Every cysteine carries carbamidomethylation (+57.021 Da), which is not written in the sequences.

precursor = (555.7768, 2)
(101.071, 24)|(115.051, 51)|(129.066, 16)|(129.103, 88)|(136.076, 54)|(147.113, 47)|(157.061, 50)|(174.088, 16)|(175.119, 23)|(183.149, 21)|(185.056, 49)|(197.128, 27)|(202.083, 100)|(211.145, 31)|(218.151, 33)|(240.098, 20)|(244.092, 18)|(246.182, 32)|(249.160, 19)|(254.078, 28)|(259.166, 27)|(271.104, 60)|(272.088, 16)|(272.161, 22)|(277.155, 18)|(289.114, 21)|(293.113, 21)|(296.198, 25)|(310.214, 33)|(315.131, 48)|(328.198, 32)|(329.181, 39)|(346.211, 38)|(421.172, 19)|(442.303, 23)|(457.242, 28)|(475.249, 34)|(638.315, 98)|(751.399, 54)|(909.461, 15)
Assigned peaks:
m/z 147.113: y1 +K
m/z 218.151: y2 +A
m/z 346.211: y3 +Q
m/z 475.249: y4 +E
m/z 638.315: y5 +Y
m/z 751.399: y6 +L
m/z 909.461: y8 +SA
m/z 202.083: b2 +SN
m/z 289.114: b3 +S
m/z 129.103: y1-H2O
m/z 328.198: y3-H2O
m/z 329.181: y3-NH3
m/z 457.242: y4-H2O
m/z 185.056: b2-NH3
m/z 271.104: b3-H2O
m/z 272.088: b3-NH3
m/z 174.088: a2
m/z 249.160: int. LY-CO
m/z 272.161: int. SAL
m/z 277.155: int. LY
m/z 293.113: int. YE
m/z 421.172: int. YEQ
m/z 101.071: imm Q
m/z 136.076: imm Y
Rank 1: SNSALYEQAK [very strong, 99%]
PTMs: none | Chemical formula: C47H75N13O18 | Monoisotopic mass: 1109.5353 Da | Explained intensity: 67% | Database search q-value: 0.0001

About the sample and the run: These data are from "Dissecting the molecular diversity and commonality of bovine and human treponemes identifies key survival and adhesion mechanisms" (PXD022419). The sample: organism: Treponema sp. T19; material: cell pellet. The peptides result from digestion with trypsin. The instrument in this experiment was Q Exactive.